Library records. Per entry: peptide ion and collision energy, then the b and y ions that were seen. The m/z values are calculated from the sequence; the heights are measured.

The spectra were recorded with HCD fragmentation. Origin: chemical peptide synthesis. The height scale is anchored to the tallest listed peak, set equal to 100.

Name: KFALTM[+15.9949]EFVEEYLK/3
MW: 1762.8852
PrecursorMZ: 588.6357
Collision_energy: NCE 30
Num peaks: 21
147.113 22 y1
260.197 12 y2
276.171 2 b2
347.208 4 b3
354.691 4 b6++
390.711 2 y6++
419.212 12 b7++
423.260 11 y3
460.292 19 b4
464.245 3 y7++
552.303 22 y4
561.340 16 b5
602.284 3 y9++
681.345 84 y5
708.375 18 b6
780.414 100 y6
837.417 58 b7
927.482 34 y7
984.486 18 b8
1056.525 26 y8
1083.554 3 b9

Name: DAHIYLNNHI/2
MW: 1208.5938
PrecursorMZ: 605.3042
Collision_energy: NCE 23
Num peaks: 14
269.161 9 y2
324.130 67 b3
437.214 50 b4
497.247 11 y4
512.272 100 y8++
539.757 51 b9++
547.791 30 y9++
600.278 17 b5
610.331 20 y5
713.362 8 b6
773.394 77 y6
827.405 4 b7
886.478 47 y7
941.448 19 b8

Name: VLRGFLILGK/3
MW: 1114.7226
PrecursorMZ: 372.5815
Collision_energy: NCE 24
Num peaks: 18
147.113 13 y1
159.113 3 y3++
204.134 50 y2
213.160 2 b2
215.655 10 y4++
272.197 3 y5++
287.179 3 b5++
317.218 85 y3
343.721 3 b6++
369.261 2 b3
426.282 2 b4
430.302 54 y4
452.292 22 y8++
508.834 100 y9++
543.386 9 y5
573.351 51 b5
686.435 82 b6
799.519 13 b7

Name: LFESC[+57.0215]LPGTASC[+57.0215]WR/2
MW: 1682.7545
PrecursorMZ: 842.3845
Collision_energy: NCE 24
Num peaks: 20
175.119 2 y1
261.160 9 b2
361.198 1 y2
390.202 5 b3
467.714 2 y8++
477.234 3 b4
521.229 2 y3
608.261 5 y4
637.265 7 b5
679.298 5 y5
712.308 2 y12++
750.349 12 b6
780.346 2 y6
785.842 1 y13++
837.367 5 y7
934.420 100 y8
1047.504 12 y9
1207.535 6 y10
1294.567 9 y11
1423.609 5 y12

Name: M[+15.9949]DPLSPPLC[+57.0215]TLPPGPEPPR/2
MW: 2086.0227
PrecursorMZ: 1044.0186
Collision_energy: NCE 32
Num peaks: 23
175.119 3 y1
263.070 14 b2
360.122 12 b3
369.224 18 y3
473.206 8 b4
560.238 12 b5
595.320 3 y5
652.341 2 y6
657.291 1 b6
715.877 2 y13++
749.394 8 y7
764.403 100 y14++
807.919 2 y15++
846.447 61 y8
912.987 3 y17++
959.531 6 y9
1060.579 7 y10
1220.609 7 y11
1333.693 3 y12
1430.746 12 y13
1527.799 53 y14
1614.831 7 y15
1727.915 1 y16

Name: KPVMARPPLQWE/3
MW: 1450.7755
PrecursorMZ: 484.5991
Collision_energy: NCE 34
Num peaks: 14
148.060 95 y1
226.155 17 b2
325.223 15 b3
334.140 34 y2
342.205 8 b6++
390.731 24 b7++
439.257 12 b8++
456.264 5 b4
495.799 56 b9++
527.301 3 b5
559.829 100 b10++
652.868 10 b11++
683.402 7 b6
1118.650 10 b10

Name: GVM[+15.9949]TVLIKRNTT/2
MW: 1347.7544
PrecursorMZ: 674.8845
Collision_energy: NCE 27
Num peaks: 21
157.097 7 b2
304.133 19 b3
405.180 15 b4
472.798 5 y8++
491.257 22 y4
504.249 14 b5
507.810 3 b9++
523.322 7 y9++
564.832 27 b10++
596.840 61 y10++
615.355 17 b11++
617.333 14 b6
619.352 39 y5
730.417 8 b7
732.436 42 y6
845.520 100 y7
944.589 22 y8
1014.613 2 b9
1045.636 31 y9
1128.656 5 b10
1192.672 7 y10

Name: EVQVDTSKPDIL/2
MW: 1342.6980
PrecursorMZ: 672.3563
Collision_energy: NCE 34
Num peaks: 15
132.102 42 y1
229.118 40 b2
245.186 21 y2
357.177 100 b3
456.245 8 b4
457.266 100 y4
492.753 4 b9++
585.361 35 y5
672.393 56 y6
773.440 38 y7
888.467 90 y8
984.500 4 b9
987.536 48 y9
1099.527 10 b10
1115.594 12 y10

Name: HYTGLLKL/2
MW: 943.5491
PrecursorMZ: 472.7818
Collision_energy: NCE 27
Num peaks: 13
132.102 13 y1
260.197 38 y2
301.130 33 b2
373.281 5 y3
402.177 4 b3
407.235 6 b7++
459.199 5 b4
543.386 3 y5
572.283 48 b5
644.434 22 y6
685.367 100 b6
807.497 18 y7
813.462 7 b7

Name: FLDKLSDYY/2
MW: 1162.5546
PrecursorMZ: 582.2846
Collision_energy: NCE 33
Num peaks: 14
182.081 100 y1
261.160 20 b2
345.145 25 y2
376.187 9 b3
410.216 3 b7++
504.282 8 b4
617.366 12 b5
660.288 2 y5
704.398 4 b6
788.383 5 y6
819.425 29 b7
903.409 29 y7
982.488 8 b8
1016.494 8 y8

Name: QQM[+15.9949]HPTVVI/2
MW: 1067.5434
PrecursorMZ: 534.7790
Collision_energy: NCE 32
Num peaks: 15
132.102 77 y1
231.170 100 y2
257.124 13 b2
271.113 2 b4++
319.639 3 b5++
370.163 69 b6++
404.160 6 b3
419.697 56 b7++
469.232 19 b8++
528.339 13 y5
541.219 34 b4
739.319 27 b6
812.433 6 y7
838.388 74 b7
937.456 31 b8

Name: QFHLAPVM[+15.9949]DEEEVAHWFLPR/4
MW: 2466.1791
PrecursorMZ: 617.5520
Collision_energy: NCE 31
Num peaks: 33
175.119 14 y1
272.172 33 y2
299.161 7 b5++
347.687 47 b6++
385.256 16 y3
397.221 6 b7++
413.193 15 b3
428.235 22 y6++
463.753 14 y7++
470.739 9 b8++
513.288 16 y8++
526.277 16 b4
528.253 5 b9++
532.324 38 y4
558.924 8 y13+++
577.809 17 y9++
597.314 100 b5
624.298 20 y15+++
642.330 37 y10++
694.367 8 b6
706.852 25 y11++
718.404 62 y5
764.365 87 y12++
793.436 44 b7
837.883 45 y13++
855.462 37 y6
887.417 4 y14++
926.500 34 y7
935.943 4 y15++
940.471 3 b8
1025.568 14 y8
1154.611 4 y9
1283.653 4 y10

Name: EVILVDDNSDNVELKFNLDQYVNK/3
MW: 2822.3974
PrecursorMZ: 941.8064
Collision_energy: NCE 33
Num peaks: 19
147.113 9 y1
229.118 100 b2
261.156 44 y2
342.202 65 b3
360.224 16 y3
455.286 16 b4
523.287 17 y4
651.346 17 y5
766.373 12 y6
862.454 4 y14++
879.457 8 y7
993.500 16 y8
1020.505 3 y17++
1135.532 6 y19++
1140.568 21 y9
1241.608 6 y21++
1268.663 11 y10
1381.747 11 y11
1510.790 10 y12